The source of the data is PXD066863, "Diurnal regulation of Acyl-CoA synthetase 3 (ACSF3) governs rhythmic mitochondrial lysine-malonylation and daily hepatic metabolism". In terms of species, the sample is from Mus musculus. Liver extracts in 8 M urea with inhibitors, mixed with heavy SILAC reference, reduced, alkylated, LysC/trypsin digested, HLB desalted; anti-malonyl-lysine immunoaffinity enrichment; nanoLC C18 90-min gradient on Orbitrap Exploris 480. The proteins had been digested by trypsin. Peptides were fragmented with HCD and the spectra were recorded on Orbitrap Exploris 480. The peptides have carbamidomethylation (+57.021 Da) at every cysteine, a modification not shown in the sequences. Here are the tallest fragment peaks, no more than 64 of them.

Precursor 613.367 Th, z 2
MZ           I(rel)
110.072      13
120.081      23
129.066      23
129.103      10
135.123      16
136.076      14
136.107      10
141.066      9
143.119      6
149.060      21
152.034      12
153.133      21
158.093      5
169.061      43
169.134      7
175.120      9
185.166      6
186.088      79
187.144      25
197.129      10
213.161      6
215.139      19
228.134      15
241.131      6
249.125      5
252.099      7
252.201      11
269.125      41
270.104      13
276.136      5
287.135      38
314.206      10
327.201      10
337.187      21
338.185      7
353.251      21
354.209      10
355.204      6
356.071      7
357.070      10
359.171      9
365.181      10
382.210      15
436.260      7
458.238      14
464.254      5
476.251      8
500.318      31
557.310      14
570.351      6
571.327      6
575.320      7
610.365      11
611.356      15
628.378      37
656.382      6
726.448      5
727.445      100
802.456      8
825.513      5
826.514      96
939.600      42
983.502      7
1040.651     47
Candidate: GQTLVVQFTVK[Label:13C(6)]
Probability correct: 99%
Mods: a heavy SILAC label on K11 | Calculated monoisotopic mass: 1224.7174 Da | Backbone bonds with an ion: 9 of 10 | Observed mass: 1224.719 Da
Peak annotations: 153.133 is y1 | 252.201 is y2 | 353.251 is y3 | 500.318 is y4 | 628.378 is y5 | 727.445 is y6 | 826.514 is y7 | 939.600 is y8 | 1040.651 is y9 | 186.088 is b2 | 287.135 is b3 | 135.123 is y1-H2O | 136.107 is y1-NH3 | 610.365 is y5-H2O | 611.356 is y5-NH3 | 169.061 is b2-NH3 | 269.125 is b3-H2O | 382.210 is b4-H2O | 158.093 is a2 | 185.166 is internal LV-CO | 187.144 is internal TL-CO | 197.129 is internal TL-H2O | 213.161 is internal LV | 215.139 is internal TL | 228.134 is internal VQ | 249.125 is internal FT | 276.136 is internal QF | 314.206 is internal TLV | 327.201 is internal VVQ | 476.251 is internal VQFT | 120.081 is imm(F)